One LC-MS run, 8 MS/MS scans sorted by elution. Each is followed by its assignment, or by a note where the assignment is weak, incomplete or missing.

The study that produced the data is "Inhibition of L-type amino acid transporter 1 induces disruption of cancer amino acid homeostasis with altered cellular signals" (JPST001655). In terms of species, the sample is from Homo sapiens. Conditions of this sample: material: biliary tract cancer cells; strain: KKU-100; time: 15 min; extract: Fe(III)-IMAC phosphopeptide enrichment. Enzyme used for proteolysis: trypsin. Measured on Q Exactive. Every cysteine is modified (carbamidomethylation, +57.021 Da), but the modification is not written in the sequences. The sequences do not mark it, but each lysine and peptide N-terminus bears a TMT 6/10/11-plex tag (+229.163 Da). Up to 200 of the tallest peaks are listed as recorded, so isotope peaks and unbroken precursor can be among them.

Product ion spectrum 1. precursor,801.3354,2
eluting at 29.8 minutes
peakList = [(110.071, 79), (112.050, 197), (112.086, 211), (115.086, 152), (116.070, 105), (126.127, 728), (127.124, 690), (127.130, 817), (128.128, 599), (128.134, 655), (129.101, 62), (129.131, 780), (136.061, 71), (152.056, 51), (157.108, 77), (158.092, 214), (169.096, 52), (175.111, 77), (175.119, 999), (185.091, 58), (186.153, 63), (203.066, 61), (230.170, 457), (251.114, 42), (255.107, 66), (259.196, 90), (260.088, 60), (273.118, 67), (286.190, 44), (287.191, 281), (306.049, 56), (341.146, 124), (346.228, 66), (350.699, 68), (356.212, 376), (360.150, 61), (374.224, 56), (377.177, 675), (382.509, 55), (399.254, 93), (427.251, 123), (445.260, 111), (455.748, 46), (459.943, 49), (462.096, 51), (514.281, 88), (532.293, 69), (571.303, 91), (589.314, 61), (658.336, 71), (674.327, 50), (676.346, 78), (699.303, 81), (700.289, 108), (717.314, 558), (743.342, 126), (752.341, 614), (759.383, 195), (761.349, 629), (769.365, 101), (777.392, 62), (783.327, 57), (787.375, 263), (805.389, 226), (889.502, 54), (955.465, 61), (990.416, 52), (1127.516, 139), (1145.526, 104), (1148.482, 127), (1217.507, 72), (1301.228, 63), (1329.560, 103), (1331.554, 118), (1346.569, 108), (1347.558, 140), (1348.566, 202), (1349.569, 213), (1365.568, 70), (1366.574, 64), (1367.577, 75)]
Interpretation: GSASGS[Phospho]EPAGDSDR (70%); else GS[Phospho]ASGSEPAGDSDR (20%); else GSAS[Phospho]GSEPAGDSDR (10%)
Too few site-determining ions to place the modification firmly.
Peaks accounted for for the leading candidate: 175.12 (y1), 127.13 (reporter ion), 129.13 (reporter ion), 126.13 (reporter ion), 127.12 (reporter ion), 377.18 (y3), 128.13 (reporter ion), 752.34 (precursor-H3PO4^2), 128.13 (reporter ion), 717.31 (y7), 230.17 (whole tag), 356.21 (b2-H2O), 287.19 (b1), 787.38 (b7-H3PO4), 158.09 (y1-NH3), 112.09 (immonium R-NH3), 1127.52 (b11-H3PO4), 341.15 (int PAGD), 427.25 (b3-H2O), 445.26 (b3), 700.29 (y7-NH3), 571.30 (b5-H2O), 259.20 (a1), 514.28 (b4-H2O), 699.30 (y7-H2O), 157.11 (y1-H2O), 1217.51 (y13-H3PO4), 658.34 (b6-H3PO4), 532.29 (b4), 273.12 (y2-NH3), 346.23 (a2), 955.47 (b9-H3PO4), 589.31 (b5), 203.07 (int DS), 360.15 (y3-NH3), 260.09 (int GDS), 374.22 (b2), 169.10 (int PA)

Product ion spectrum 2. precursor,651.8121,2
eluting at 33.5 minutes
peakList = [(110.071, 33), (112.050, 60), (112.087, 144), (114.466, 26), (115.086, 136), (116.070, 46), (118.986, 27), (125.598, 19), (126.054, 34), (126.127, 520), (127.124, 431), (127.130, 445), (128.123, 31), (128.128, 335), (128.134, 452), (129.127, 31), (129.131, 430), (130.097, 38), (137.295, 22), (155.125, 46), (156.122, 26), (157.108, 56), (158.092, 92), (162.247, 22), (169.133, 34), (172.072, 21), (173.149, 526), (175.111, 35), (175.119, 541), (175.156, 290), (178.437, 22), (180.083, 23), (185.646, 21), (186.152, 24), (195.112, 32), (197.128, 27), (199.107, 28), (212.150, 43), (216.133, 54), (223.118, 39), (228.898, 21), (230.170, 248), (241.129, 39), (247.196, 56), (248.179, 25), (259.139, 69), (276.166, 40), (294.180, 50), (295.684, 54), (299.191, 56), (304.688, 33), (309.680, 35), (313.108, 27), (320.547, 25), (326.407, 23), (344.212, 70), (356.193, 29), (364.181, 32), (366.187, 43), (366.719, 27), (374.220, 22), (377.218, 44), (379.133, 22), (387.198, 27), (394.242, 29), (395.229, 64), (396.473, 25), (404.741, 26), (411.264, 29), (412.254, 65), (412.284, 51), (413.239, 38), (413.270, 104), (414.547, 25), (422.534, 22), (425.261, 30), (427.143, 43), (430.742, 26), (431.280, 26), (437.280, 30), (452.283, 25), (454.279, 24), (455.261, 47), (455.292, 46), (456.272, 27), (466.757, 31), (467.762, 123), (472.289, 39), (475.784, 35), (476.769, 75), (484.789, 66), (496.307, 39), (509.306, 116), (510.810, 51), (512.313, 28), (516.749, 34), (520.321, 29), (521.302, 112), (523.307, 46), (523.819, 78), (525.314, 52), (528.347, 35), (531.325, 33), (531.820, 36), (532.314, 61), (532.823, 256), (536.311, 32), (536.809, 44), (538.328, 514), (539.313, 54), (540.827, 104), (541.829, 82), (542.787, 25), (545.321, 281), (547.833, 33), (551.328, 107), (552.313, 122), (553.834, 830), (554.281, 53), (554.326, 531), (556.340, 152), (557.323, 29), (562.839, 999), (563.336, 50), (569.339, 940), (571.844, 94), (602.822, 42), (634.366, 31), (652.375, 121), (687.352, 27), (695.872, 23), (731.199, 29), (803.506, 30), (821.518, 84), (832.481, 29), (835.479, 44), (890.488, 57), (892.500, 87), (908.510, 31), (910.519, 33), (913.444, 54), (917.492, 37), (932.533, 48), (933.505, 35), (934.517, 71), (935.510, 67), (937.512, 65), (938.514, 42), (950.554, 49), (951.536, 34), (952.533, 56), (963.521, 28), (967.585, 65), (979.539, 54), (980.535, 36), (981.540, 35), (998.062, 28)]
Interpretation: S[Phospho]RT[Phospho]PPVTR (99%)
Calculated mass: 1301.6097 Da
Mass error: -0.0 ppm
Peaks accounted for: 569.34 (y5), 175.12 (y1), 126.13 (reporter ion), 128.13 (reporter ion), 127.13 (reporter ion), 127.12 (reporter ion), 129.13 (reporter ion), 128.13 (reporter ion), 230.17 (whole tag), 112.09 (immonium R-NH3), 552.31 (y5-NH3), 551.33 (y5-H2O), 158.09 (y1-NH3), 259.14 (y2-NH3), 157.11 (y1-H2O), 455.26 (y4-NH3), 455.29 (b2-H3PO4), 602.82 (precursor-H3PO4^2), 276.17 (y2), 472.29 (y4), 128.12 (reporter ion), 129.13 (reporter ion), 404.74 (y7-H3PO4^2), 454.28 (y4-H2O)

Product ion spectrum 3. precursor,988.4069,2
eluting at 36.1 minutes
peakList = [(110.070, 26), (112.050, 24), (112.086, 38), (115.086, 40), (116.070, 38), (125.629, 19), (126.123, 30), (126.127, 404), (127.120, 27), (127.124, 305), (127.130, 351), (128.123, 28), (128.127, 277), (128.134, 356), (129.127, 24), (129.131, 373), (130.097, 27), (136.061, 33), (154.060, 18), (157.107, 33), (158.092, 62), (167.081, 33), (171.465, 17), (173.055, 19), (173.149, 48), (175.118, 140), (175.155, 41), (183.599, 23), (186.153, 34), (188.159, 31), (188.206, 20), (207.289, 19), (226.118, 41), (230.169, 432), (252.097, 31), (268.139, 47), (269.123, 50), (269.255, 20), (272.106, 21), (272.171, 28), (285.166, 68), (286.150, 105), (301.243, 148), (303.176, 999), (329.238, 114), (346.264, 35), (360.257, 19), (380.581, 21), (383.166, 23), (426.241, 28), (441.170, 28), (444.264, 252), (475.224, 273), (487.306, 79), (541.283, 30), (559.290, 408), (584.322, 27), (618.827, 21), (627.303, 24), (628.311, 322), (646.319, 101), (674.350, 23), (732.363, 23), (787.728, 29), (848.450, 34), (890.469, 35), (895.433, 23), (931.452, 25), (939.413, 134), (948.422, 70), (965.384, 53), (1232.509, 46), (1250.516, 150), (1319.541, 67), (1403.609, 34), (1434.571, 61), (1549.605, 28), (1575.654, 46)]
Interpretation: VDDS[Phospho]PSTSGGSSDGDQR (70%); else VDDSPS[Phospho]TSGGSSDGDQR (5%); else VDDSPST[Phospho]SGGSSDGDQR (5%)
Too few site-determining ions to place the modification firmly.
Peaks accounted for for the leading candidate: 303.18 (y2), 230.17 (whole tag), 559.29 (b3), 126.13 (reporter ion), 129.13 (reporter ion), 128.13 (reporter ion), 127.13 (reporter ion), 628.31 (b4-H3PO4), 127.12 (reporter ion), 128.13 (reporter ion), 475.22 (y4), 444.26 (b2), 1250.52 (y13), 301.24 (a1), 175.12 (y1), 939.41 (precursor-H3PO4^2), 329.24 (b1), 286.15 (y2-NH3), 285.17 (y2-H2O), 1319.54 (y14-H3PO4), 158.09 (y1-NH3), 1434.57 (y15-H3PO4), 965.38 (y10), 1232.51 (y13-H2O), 1575.65 (b15-H3PO4), 112.09 (immonium R-NH3), 1403.61 (b13-H3PO4), 157.11 (y1-H2O), 126.12 (reporter ion), 541.28 (b3-H2O), 1549.61 (y16-H3PO4), 128.12 (reporter ion), 127.12 (reporter ion), 129.13 (reporter ion), 173.06 (int DG)

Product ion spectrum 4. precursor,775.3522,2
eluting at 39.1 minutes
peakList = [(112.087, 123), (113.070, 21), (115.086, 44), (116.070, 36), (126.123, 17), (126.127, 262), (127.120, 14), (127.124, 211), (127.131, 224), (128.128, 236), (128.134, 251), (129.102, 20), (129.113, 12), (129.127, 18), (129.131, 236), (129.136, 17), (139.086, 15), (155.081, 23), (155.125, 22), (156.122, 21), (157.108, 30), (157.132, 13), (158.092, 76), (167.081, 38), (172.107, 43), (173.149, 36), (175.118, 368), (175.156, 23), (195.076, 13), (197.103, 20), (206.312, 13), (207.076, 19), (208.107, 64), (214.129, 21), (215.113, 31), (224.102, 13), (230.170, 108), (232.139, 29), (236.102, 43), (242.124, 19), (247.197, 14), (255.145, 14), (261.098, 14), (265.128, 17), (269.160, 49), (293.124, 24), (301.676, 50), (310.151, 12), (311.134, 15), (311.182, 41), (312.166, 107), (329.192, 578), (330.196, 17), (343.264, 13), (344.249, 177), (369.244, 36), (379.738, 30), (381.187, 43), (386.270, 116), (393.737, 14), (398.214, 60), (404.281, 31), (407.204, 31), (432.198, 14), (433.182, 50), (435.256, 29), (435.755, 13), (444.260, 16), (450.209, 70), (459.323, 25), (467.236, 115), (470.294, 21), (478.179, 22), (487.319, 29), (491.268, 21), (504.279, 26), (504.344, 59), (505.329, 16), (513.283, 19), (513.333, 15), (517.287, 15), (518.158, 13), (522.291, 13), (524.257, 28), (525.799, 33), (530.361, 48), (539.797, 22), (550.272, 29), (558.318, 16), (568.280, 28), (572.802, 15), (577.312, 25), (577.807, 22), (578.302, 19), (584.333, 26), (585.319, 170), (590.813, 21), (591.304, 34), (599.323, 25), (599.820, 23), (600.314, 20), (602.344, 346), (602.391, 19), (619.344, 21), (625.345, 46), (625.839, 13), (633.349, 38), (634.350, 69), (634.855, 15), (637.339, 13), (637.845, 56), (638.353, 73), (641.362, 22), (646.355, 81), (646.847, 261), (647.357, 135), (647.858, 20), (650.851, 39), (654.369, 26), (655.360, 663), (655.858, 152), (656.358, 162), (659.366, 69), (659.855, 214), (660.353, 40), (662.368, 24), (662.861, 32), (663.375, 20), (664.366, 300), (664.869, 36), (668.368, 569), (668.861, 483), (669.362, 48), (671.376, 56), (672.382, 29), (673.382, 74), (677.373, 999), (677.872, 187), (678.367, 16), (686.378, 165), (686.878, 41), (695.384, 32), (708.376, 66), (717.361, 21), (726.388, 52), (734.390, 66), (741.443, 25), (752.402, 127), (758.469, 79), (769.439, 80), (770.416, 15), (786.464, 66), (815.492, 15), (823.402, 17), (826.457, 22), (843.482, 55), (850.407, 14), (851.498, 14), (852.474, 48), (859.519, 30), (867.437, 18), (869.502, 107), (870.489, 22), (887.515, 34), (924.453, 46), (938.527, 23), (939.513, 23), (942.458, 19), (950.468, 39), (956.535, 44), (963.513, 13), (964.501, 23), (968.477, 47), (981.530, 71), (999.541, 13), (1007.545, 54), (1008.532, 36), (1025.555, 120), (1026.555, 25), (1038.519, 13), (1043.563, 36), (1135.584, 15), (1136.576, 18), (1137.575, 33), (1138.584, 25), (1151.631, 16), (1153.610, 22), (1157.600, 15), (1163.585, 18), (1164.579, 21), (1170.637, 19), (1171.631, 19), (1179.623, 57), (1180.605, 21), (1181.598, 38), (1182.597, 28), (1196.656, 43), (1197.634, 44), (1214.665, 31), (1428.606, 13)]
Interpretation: RTDALTS[Phospho]S[Phospho]PGR (85%); else RTDALT[Phospho]SS[Phospho]PGR (15%)
Too few site-determining ions to place the modification firmly.
Calculated mass: 1548.6901 Da
Mass error: -0.2 ppm
Peaks accounted for for the leading candidate: 329.19 (y3), 175.12 (y1), 602.34 (b3), 126.13 (reporter ion), 128.13 (reporter ion), 129.13 (reporter ion), 128.13 (reporter ion), 127.13 (reporter ion), 127.12 (reporter ion), 585.32 (b3-NH3), 112.09 (immonium R-NH3), 386.27 (b1), 230.17 (whole tag), 312.17 (y3-NH3), 869.50 (b6-H2O), 769.44 (b5-NH3), 758.47 (a5), 158.09 (y1-NH3), 673.38 (b4), 786.46 (b5), 398.21 (y4-H3PO4), 956.54 (b7-H3PO4), 311.18 (y3-H2O), 887.52 (b6), 215.11 (y2-NH3), 157.11 (y1-H2O), 859.52 (a6), 232.14 (y2), 487.32 (b2), 435.26 (b6-H2O^2), 584.33 (b3-H2O), 459.32 (a2), 870.49 (b6-NH3), 478.18 (y4-H2O), 214.13 (y2-H2O), 470.29 (b2-NH3), 129.13 (reporter ion), 129.14 (reporter ion), 330.20 (y3+i), 126.12 (reporter ion), 444.26 (b6^2), 393.74 (b5^2), 127.12 (reporter ion), 435.76 (b6-H2O^2+i), 129.11 (immonium R)

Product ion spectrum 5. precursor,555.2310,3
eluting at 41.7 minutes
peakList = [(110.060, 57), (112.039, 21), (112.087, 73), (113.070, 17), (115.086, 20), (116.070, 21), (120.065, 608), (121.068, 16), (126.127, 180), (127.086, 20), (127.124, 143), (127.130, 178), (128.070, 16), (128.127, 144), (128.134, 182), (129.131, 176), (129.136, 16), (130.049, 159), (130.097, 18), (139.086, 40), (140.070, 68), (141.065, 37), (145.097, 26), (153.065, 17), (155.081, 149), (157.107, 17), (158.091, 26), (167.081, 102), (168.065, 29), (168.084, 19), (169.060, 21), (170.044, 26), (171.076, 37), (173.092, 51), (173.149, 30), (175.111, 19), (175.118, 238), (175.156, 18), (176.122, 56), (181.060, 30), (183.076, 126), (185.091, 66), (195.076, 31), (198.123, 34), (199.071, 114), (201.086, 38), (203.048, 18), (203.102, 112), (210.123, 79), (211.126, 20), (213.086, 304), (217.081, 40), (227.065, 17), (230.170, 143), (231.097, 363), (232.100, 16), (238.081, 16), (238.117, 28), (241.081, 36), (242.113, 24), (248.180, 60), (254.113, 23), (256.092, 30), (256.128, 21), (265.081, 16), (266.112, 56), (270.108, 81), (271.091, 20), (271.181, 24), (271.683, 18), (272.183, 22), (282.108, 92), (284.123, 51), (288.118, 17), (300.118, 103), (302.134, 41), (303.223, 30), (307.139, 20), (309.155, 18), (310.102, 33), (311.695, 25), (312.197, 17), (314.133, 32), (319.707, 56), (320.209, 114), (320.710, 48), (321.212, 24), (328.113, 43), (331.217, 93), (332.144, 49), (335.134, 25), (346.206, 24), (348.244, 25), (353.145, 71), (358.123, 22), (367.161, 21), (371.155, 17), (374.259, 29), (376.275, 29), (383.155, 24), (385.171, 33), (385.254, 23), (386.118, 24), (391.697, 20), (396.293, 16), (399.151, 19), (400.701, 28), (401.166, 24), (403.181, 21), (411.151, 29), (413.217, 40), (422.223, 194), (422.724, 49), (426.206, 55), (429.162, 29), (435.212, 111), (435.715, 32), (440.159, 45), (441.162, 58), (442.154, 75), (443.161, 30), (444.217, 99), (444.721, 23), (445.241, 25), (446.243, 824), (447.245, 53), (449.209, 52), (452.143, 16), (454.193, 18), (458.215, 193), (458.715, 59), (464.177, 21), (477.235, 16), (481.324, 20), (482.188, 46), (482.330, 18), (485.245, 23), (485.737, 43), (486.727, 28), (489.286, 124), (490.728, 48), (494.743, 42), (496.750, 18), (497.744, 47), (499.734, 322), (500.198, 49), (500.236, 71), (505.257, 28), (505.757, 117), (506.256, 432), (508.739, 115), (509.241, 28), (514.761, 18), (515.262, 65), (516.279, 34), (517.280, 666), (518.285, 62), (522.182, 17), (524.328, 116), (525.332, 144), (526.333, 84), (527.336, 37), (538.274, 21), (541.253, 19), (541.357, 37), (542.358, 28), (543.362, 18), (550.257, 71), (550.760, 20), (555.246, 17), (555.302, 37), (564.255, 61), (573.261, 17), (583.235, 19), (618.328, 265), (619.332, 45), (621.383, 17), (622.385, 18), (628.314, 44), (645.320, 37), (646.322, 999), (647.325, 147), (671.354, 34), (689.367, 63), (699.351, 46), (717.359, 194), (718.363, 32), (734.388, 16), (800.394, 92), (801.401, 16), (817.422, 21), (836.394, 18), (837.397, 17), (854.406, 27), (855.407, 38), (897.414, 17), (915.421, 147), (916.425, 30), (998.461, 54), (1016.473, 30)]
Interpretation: TDAEAT[Phospho]DTEATET (99%)
Calculated mass: 1662.6712 Da
Mass error: -0.0 ppm
Peaks accounted for: 646.32 (b4), 446.24 (b2), 517.28 (b3), 120.07 (y1), 231.10 (y2-H2O), 618.33 (a4), 717.36 (b5), 128.13 (reporter ion), 126.13 (reporter ion), 127.13 (reporter ion), 129.13 (reporter ion), 915.42 (b7-H3PO4), 647.33 (b4+i), 128.13 (reporter ion), 127.12 (reporter ion), 230.17 (whole tag), 489.29 (a3), 331.22 (b1), 800.39 (b6-H3PO4), 689.37 (a5), 518.29 (b3+i), 447.25 (b2+i), 284.12 (int TEA-H2O), 332.14 (y3-H2O), 699.35 (b5-H2O), 619.33 (a4+i), 628.31 (b4-H2O), 302.13 (int TEA), 718.36 (b5+i), 1016.47 (b8-H3PO4), 916.43 (b7-H3PO4+i), 303.22 (a1), 403.18 (y4-H2O), 801.40 (b6-H3PO4+i), 121.07 (y1+i), 129.14 (reporter ion), 232.10 (y2-H2O+i)

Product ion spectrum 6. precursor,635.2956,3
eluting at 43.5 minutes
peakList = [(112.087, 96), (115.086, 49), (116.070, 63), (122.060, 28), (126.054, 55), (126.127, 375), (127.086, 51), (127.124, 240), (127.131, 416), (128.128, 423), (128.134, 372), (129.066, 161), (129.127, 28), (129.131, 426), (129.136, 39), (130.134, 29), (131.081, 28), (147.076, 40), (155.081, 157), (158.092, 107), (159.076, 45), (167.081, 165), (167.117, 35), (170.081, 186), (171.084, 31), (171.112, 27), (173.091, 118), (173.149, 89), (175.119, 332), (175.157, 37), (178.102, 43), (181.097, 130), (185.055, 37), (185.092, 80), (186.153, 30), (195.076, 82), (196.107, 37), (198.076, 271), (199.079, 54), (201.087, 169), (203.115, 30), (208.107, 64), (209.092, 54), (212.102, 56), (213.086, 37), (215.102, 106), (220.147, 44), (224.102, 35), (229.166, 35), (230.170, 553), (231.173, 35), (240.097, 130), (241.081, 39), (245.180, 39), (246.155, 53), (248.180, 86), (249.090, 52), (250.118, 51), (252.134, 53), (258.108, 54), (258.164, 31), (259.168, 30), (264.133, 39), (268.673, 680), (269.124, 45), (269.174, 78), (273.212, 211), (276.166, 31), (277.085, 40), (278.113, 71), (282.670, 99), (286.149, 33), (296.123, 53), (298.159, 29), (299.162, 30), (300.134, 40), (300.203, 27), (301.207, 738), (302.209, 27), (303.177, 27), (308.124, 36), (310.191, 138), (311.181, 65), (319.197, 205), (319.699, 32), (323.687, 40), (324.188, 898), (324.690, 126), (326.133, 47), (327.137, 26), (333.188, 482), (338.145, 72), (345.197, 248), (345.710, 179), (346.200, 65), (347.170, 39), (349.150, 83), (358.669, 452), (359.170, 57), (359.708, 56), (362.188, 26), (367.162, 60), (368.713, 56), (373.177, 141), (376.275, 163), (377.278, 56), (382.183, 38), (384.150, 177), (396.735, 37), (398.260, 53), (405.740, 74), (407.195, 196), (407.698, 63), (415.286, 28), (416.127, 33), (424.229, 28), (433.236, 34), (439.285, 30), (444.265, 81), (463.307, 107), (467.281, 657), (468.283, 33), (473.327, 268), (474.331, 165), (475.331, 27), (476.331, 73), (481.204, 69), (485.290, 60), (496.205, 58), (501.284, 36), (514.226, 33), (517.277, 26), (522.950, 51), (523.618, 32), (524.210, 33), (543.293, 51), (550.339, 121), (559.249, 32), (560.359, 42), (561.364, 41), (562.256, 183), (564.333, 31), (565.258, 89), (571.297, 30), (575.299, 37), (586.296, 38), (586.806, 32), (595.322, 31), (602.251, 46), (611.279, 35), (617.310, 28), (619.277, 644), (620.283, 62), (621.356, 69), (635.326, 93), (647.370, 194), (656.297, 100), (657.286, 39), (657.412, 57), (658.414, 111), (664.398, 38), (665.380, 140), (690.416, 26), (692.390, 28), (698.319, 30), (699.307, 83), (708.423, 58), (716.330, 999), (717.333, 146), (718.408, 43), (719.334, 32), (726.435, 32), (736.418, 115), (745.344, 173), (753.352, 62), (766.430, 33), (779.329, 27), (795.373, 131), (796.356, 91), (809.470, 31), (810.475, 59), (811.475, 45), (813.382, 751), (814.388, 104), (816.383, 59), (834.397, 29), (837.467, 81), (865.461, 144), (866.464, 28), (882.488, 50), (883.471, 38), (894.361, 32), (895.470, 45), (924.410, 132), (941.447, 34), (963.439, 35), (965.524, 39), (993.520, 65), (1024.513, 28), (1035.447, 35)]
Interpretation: APS[Phospho]PTAEQPPGGGDSAR (98%)
Calculated mass: 1902.8676 Da
Mass error: -1.4 ppm
Peaks accounted for: 716.33 (y8), 813.38 (y9), 301.21 (b1), 467.28 (b3-H3PO4), 619.28 (y7), 230.17 (whole tag), 333.19 (y3), 358.67 (y8^2), 129.13 (reporter ion), 128.13 (reporter ion), 127.13 (reporter ion), 126.13 (reporter ion), 128.13 (reporter ion), 175.12 (y1), 127.12 (reporter ion), 273.21 (a1), 407.20 (y9^2), 562.26 (y6), 384.15 (int PGGGD), 745.34 (b5-H2O), 201.09 (int AE), 155.08 (int PG), 717.33 (y8+i), 865.46 (b7-H3PO4), 665.38 (b5-H3PO4), 924.41 (y10-NH3), 795.37 (y9-H2O), 240.10 (int EQ-H2O), 173.09 (int TA), 736.42 (b6-H3PO4), 158.09 (y1-NH3), 814.39 (y9+i), 112.09 (immonium R-NH3), 796.36 (y9-NH3), 565.26 (b3), 699.31 (y8-NH3), 481.20 (int PPGGGD), 993.52 (b8-H3PO4), 407.70 (y9^2+i), 620.28 (y7+i), 753.35 (y16-H3PO4^2), 816.38 (b6-H2O), 359.17 (y8^2+i), 212.10 (int PGG), 258.11 (int EQ), 398.26 (b2), 246.16 (y2), 252.13 (int PPG), 127.09 (int PG-CO), 602.25 (y7-NH3), 159.08 (int SA), 269.12 (int PGGG), 129.14 (reporter ion), 231.17 (whole tag+i), 963.44 (b7), 941.45 (y10), 468.28 (b3-H3PO4+i), 564.33 (b4-H3PO4), 698.32 (y8-H2O), 130.13 (reporter ion), 834.40 (b6), 131.08 (int SA-CO), 129.13 (reporter ion), 866.46 (b7-H3PO4+i), 302.21 (b1+i)

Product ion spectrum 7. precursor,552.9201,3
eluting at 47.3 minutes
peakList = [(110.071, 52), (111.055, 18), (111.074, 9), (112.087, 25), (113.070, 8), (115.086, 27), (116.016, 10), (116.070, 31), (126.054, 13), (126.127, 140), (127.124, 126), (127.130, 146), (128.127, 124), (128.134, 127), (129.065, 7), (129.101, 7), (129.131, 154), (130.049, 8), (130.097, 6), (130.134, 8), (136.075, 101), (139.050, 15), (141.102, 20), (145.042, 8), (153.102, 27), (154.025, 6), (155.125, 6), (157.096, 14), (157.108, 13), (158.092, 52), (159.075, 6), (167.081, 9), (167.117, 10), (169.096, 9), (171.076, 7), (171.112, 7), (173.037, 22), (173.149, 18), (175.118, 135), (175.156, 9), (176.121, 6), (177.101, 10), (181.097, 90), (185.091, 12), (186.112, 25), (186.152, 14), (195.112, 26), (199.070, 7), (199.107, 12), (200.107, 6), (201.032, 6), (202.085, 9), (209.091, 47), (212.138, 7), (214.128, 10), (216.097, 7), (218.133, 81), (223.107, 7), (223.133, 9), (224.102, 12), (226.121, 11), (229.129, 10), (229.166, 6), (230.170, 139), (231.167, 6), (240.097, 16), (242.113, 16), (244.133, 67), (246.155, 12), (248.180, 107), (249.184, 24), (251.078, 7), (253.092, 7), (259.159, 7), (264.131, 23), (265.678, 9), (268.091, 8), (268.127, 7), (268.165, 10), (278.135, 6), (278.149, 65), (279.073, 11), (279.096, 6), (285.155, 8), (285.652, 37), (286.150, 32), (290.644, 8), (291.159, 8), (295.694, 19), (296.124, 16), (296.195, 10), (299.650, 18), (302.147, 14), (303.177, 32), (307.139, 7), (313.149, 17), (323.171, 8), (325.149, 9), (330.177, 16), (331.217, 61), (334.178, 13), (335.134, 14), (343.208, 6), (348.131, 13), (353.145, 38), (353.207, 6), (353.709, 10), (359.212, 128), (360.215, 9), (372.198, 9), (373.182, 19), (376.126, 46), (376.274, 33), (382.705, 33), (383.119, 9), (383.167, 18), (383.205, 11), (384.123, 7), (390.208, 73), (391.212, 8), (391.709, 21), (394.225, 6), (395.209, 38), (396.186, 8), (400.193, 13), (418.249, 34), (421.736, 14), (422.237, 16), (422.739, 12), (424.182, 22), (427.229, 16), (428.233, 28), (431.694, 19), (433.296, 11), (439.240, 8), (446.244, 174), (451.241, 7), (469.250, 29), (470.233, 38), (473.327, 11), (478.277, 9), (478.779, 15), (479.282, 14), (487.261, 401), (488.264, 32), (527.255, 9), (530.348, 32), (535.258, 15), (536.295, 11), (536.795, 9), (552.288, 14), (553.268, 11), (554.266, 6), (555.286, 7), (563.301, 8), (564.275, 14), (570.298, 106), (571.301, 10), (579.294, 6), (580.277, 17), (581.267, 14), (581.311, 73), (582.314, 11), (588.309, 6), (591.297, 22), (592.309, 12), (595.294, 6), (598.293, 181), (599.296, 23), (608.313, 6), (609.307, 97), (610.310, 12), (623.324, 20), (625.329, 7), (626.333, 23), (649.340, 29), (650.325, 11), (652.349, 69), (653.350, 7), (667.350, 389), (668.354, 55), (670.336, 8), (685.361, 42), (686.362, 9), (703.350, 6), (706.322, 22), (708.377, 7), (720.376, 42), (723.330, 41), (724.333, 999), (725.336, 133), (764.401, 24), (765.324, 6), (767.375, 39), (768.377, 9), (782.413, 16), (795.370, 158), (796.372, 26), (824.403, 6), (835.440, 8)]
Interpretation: ESYDAPPT[Phospho]PSGAR (99%)
Calculated mass: 1655.7395 Da
Mass error: -0.6 ppm
Peaks accounted for: 724.33 (b4), 487.26 (y5), 667.35 (y7-H3PO4), 446.24 (b2), 795.37 (b5), 129.13 (reporter ion), 127.13 (reporter ion), 126.13 (reporter ion), 230.17 (whole tag), 175.12 (y1), 725.34 (b4+i), 359.21 (b1), 128.13 (reporter ion), 127.12 (reporter ion), 128.13 (reporter ion), 570.30 (y6-H3PO4), 136.08 (immonium Y), 609.31 (b3), 581.31 (a3), 390.21 (y4), 244.13 (y5^2), 331.22 (a1), 668.35 (y7-H3PO4+i), 158.09 (y1-NH3), 376.13 (int PPT[Phospho]), 767.38 (a5), 470.23 (y5-NH3), 285.65 (y6-H3PO4^2), 418.25 (a2), 382.71 (y8-H3PO4^2), 303.18 (y3), 488.26 (y5+i), 286.15 (y3-NH3), 469.25 (y5-H2O), 428.23 (b2-H2O), 195.11 (int PP), 796.37 (b5+i), 112.09 (immonium R-NH3), 764.40 (y8-H3PO4), 591.30 (b3-H2O), 706.32 (b4-H2O), 141.10 (int AP-CO), 431.69 (y8^2), 373.18 (y4-NH3), 383.17 (y7^2), 313.15 (int PSGA), 242.11 (int PSG), 157.10 (int PS-CO), 157.11 (y1-H2O), 334.18 (y7-H3PO4^2), 610.31 (b3+i), 224.10 (int PSG-H2O), 246.16 (y2), 185.09 (int PS), 383.21 (y8-H3PO4^2+i), 279.07 (int PT[Phospho]), 582.31 (a3+i), 229.13 (y2-NH3), 571.30 (y6-H3PO4+i), 167.12 (int PP-CO), 768.38 (a5+i), 360.22 (b1+i), 167.08 (int PS-H2O), 372.20 (y4-H2O), 169.10 (int AP), 391.21 (y4+i), 835.44 (y9-H3PO4), 130.13 (reporter ion), 251.08 (int PT[Phospho]-CO), 129.07 (int GA), 216.10 (int SGA), 279.10 (int YD), 765.32 (y7), 176.12 (y1+i)

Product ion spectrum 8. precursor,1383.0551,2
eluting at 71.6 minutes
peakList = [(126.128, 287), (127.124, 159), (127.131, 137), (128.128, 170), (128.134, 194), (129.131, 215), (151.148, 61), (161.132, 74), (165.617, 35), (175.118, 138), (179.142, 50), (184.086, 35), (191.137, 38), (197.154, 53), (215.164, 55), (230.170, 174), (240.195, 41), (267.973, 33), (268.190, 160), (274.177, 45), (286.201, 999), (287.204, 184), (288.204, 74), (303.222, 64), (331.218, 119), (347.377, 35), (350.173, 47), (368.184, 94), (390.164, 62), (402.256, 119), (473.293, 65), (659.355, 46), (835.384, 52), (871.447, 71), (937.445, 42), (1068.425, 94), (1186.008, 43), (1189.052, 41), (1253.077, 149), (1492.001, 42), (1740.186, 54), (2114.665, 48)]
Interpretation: TAAGEYDS[Phospho]VSES[Phospho]EDEEM[Oxidation]LEIR (35%); else TAAGEYDS[Phospho]VS[Phospho]ESEDEEM[Oxidation]LEIR (30%); else TAAGEYDSVS[Phospho]ES[Phospho]EDEEM[Oxidation]LEIR (25%)
Too few site-determining ions to place the modification firmly.
Peaks accounted for for the leading candidate: 126.13 (reporter ion), 129.13 (reporter ion), 128.13 (reporter ion), 230.17 (whole tag), 128.13 (reporter ion), 127.12 (reporter ion), 175.12 (y1), 127.13 (reporter ion), 402.26 (b2), 331.22 (b1), 288.20 (y2), 871.45 (y7-CH4SO), 473.29 (b3), 303.22 (a1), 659.36 (b5), 937.45 (b7)